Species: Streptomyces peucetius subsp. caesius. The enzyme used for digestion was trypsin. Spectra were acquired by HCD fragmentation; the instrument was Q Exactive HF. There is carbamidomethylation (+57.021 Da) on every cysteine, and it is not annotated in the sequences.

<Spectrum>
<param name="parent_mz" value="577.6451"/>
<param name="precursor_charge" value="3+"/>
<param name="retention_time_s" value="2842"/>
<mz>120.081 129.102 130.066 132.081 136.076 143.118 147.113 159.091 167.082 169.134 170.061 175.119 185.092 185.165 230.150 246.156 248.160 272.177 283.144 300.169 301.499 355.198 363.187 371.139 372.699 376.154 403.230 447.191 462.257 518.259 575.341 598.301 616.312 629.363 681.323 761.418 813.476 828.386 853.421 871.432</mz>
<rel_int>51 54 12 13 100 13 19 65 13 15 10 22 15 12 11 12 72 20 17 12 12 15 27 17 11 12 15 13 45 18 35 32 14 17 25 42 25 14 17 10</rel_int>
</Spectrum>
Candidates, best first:
1. EMQKVPSAVWIVDTK 99%
Modifications: none | Formula: C78H127N19O23S | Monoisotopic mass: 1729.9073 Da | Precursor error: +3.6 ppm | Bond coverage: 8 of 14 | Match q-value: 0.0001 | Protein match: Small ribosomal subunit protein uS2 (rpsB, A0ABY6ICF2) | Species: Streptomyces peucetius
Peaks accounted for: 129.102 y1-H2O, 147.113 y1, 159.091 immonium W, 167.082 int PS-H2O, 185.092 int PS, 230.150 y2-H2O, 248.160 y2, 272.177 int WI-CO, 300.169 int WI, 355.198 int VPSA, 363.187 y3, 371.139 b3-H2O, 372.699 y6-NH3++, 462.257 y4, 575.341 y5, 598.301 b5-H2O, 616.312 b5, 761.418 y6, 853.421 b8-H2O, 871.432 b8
Likely interfering peptide: LM[+15.9949]DAYQYFYDAQGK (3+, m/z 576.93): 376.154 b3, 403.230 y4, 447.191 b4, 518.259 y5, 681.323 y6, 828.386 y7